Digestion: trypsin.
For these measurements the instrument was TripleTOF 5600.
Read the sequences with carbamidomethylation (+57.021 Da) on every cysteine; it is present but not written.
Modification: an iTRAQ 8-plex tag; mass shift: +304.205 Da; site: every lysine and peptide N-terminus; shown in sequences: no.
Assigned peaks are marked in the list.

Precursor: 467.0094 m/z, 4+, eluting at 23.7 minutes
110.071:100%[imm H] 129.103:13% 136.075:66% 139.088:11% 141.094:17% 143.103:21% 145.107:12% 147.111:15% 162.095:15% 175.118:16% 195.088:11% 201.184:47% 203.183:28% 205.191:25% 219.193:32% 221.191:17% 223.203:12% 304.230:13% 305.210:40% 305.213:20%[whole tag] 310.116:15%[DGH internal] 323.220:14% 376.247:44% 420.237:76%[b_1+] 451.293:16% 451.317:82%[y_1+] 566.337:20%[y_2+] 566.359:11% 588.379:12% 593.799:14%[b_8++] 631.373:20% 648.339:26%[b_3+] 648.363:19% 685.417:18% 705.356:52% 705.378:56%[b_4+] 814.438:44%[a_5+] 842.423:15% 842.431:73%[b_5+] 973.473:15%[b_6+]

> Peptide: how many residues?
Peptide length = 11 residues.

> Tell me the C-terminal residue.
K, lysine.

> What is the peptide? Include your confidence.
DIDGHMVNLDK (fairly confident)

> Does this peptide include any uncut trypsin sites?
None present.